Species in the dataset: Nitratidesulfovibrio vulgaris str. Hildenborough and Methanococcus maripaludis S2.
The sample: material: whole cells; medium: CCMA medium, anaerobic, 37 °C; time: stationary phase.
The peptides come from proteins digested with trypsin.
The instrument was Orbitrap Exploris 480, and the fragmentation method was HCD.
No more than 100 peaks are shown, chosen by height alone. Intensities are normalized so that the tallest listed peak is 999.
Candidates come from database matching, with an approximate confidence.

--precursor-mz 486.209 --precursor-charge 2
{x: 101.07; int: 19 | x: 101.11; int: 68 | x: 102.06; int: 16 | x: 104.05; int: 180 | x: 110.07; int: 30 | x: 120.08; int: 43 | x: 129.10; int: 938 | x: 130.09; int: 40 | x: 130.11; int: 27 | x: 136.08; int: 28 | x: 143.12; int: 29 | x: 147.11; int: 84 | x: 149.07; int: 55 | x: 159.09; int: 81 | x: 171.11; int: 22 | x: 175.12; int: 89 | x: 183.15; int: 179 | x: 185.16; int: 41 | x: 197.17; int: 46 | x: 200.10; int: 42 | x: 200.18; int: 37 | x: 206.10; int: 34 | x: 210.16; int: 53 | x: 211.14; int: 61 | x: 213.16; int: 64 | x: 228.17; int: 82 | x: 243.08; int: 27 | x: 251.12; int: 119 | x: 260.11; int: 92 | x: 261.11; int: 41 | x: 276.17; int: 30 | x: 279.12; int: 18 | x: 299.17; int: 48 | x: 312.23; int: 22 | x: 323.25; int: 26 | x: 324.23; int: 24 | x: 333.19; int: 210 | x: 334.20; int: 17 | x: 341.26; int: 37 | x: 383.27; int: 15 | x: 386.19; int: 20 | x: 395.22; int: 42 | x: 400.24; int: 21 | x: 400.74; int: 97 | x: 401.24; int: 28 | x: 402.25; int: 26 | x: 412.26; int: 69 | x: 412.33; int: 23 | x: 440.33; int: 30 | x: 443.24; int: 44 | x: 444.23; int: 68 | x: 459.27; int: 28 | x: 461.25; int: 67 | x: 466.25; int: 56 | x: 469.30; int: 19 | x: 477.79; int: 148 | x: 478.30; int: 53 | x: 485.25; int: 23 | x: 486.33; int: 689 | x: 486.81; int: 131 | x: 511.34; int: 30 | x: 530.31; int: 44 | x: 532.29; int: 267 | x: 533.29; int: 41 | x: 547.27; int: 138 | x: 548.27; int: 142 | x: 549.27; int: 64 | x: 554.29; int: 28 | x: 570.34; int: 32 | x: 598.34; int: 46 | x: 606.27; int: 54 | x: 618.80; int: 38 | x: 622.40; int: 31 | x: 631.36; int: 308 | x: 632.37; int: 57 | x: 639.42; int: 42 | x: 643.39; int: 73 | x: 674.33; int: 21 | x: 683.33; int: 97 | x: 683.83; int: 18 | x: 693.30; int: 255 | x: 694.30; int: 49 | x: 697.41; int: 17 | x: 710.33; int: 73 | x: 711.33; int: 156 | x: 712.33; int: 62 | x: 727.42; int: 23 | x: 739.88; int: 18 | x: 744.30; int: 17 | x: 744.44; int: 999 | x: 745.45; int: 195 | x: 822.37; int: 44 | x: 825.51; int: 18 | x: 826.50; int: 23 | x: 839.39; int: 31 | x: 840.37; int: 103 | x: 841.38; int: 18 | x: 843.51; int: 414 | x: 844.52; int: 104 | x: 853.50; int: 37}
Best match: MFSGMQDR
Est. probability: 90%
Runners-up: -
Molecular formula: C39H62N12O13S2
Taxon: Nitratidesulfovibrio vulgaris
Precursor neutral mass: 970.403 Da
Order taken from the database: G4-D7
Ions assigned: 175.12 (y(1)), 606.27 (y(5)), 693.30 (y(6)), 840.37 (y(7)), 279.12 (b(2)), 822.37 (y(7)-H2O), 251.12 (a(2)), 101.07 (Q immonium), 104.05 (M immonium), 120.08 (F immonium), 694.30 (y(6) iso1), 841.38 (y(7) iso1)
Probable co-eluting peptide: KVLVAQWK (2+), giving 147.11 (y(1)), 228.17 (b(2)), 333.19 (y(2)), 341.26 (b(3)), 440.33 (b(4)), 461.25 (y(3)), 532.29 (y(4)), 631.36 (y(5)), 639.42 (b(6)), 744.44 (y(6)), 825.51 (b(7)), 843.51 (y(7))